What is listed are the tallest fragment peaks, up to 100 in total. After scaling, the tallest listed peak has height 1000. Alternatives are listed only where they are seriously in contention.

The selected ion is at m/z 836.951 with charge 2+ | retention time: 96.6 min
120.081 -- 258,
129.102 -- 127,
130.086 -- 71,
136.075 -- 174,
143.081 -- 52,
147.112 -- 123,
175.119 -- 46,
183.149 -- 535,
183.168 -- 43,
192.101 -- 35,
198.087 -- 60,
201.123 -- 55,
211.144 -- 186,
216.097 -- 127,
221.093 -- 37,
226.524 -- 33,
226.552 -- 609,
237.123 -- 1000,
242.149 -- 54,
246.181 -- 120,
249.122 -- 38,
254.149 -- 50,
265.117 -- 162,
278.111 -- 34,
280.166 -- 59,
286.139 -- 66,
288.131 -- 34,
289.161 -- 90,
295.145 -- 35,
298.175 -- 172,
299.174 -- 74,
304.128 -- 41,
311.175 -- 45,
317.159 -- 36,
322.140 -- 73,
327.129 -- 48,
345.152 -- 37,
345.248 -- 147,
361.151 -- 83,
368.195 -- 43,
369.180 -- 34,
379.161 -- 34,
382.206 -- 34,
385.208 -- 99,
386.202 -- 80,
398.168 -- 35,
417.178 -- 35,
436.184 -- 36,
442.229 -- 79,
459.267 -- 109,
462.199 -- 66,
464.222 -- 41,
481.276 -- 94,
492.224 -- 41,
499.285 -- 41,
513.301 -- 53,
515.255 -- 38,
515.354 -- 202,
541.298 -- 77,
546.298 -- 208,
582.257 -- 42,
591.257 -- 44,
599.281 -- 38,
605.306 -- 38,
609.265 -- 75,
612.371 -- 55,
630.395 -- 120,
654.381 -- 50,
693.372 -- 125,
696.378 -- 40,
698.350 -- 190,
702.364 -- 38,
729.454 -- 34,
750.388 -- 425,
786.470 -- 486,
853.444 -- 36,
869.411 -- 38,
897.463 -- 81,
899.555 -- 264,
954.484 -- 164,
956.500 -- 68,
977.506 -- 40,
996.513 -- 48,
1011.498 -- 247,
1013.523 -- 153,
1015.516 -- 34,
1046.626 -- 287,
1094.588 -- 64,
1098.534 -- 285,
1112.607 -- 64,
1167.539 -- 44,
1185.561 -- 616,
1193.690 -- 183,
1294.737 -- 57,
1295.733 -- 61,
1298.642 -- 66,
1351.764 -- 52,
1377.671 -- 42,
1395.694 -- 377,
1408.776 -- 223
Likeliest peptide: TYGGTFFLGVDGIVVK - 99%
Modified residues: none | Calculated monoisotopic mass: 1671.8872 Da | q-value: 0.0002 | Source protein: Phosphate acyltransferase (plsX, A0ABX5QQR8) | Organism: Fervidobacterium changbaicum | Measured neutral mass: 1671.887 Da | Order not shown by the fragments: T1-Y2, V10-D11, G12-I13
Ions assigned: 147.112 is y1, 246.181 is y2, 345.248 is y3, 515.354 is y5, 729.454 is y7, 786.470 is y8, 899.555 is y9, 1046.626 is y10, 1193.690 is y11, 1294.737 is y12, 1351.764 is y13, 1408.776 is y14, 265.117 is b2, 322.140 is b3, 379.161 is b4, 129.102 is y1-H2O, 130.086 is y1-NH3, 612.371 is y6-H2O, 696.378 is y14-NH3 2+, 304.128 is b3-H2O, 361.151 is b4-H2O, 462.199 is b5-H2O, 609.265 is b6-H2O, 869.411 is b8-H2O, 237.123 is a2, 198.087 is int. GGT-H2O, 216.097 is int. GGT, 278.111 is int. YGG, 286.139 is int. DGI, 385.208 is int. LGVD, 120.081 is immonium F, 136.075 is immonium Y, 1295.733 is y12 isotope

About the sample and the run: Source species: Fervidobacterium changbaicum. Conditions of this sample: strain: CBS-1; genome: CP026721. The peptides result from digestion with trypsin. Acquisition was done on Orbitrap Exploris 480.